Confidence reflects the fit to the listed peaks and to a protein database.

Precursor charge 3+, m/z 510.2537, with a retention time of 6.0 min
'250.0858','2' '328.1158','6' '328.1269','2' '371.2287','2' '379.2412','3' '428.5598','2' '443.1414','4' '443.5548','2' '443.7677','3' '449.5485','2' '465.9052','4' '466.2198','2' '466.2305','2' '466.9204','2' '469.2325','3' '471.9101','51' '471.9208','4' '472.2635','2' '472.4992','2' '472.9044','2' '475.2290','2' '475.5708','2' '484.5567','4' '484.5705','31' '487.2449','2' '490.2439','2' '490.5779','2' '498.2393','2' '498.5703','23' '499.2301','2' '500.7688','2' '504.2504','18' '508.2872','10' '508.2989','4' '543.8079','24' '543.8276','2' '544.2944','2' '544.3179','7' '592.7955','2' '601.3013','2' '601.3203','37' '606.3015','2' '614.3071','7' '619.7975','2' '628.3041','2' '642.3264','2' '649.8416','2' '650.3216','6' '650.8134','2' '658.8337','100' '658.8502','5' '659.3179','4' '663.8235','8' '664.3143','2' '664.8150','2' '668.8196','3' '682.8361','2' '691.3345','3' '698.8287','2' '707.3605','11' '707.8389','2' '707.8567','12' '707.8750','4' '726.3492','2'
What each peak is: b3 at 328.1158; y6++ at 379.2412; b4 at 443.1414; y7++ at 443.7677; y12+++ at 471.9101; p-H2O+++ at 504.2504; y8++ at 508.2872; y9++ at 543.8079; y10++ at 601.3203; y11-NH3++ at 650.3216; y11++ at 658.8337; y12++ at 707.3605; y12++ isotope at 707.8567
Likeliest peptide: DPDDAEEQRRVKA
ID confidence: near certain, 99%
Modifications: none | Theoretical neutral mass: 1527.7277 Da | Mass error: +7.5 ppm | Backbone bonds with an ion: 7 of 12 | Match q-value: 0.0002 | Species: Mus musculus | Stretches of unproven order: Q8-A13

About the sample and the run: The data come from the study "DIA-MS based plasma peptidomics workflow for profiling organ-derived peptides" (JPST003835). The sample originates from Mus musculus. Digestion: none; peptides measured without protease treatment. Spectrometer: timsTOF HT.